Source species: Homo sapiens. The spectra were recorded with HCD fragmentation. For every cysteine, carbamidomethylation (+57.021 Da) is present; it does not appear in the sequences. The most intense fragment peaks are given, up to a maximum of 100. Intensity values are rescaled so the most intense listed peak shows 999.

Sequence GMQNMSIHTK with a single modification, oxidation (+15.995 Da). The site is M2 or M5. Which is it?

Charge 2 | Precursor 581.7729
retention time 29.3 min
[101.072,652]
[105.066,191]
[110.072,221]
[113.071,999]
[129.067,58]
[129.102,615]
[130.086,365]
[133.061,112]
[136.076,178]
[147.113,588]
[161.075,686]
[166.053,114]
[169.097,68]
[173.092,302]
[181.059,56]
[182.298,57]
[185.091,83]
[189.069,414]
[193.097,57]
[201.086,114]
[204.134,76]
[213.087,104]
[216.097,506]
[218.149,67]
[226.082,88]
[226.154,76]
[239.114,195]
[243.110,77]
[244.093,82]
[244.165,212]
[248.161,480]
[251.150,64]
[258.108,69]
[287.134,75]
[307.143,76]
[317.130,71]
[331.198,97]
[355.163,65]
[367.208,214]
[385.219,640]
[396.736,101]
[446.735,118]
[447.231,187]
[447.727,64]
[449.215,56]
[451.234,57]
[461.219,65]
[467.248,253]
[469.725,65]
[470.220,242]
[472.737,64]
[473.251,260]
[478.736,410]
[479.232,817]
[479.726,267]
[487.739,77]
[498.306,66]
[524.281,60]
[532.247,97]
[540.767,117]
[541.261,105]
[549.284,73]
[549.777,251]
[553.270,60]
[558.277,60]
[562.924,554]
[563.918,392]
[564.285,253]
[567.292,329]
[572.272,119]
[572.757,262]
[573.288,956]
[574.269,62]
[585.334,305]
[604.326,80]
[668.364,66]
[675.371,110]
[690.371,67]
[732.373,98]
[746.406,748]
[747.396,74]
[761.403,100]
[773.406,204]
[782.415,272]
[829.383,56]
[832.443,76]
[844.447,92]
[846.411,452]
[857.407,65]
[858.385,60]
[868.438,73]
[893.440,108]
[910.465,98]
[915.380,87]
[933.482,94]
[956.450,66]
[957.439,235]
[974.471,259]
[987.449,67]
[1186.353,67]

Fits M5, not M2: b2 at 189.069, y7 at 846.411 and y8 at 974.471. The modification is assigned to M5: GMQNM[Oxidation]SIHTK.

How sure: very high
Assignments: 147.113 y1; 248.161 y2; 385.219 y3; 498.306 y4; 585.334 y5; 732.373 y6; 846.411 y7; 974.471 y8; 487.739 y8²⁺; 189.069 b2; 317.130 b3; 915.380 b8; 129.102 y1-H2O; 130.086 y1-NH3; 367.208 y3-H2O; 782.415 y7-CH4SO; 829.383 y7-NH3; 956.450 y8-H2O; 957.439 y8-NH3; 478.736 y8-H2O²⁺; 479.232 y8-NH3²⁺; 161.075 a2; 572.757 p-H2O²⁺; 101.072 immonium Q; 110.072 immonium H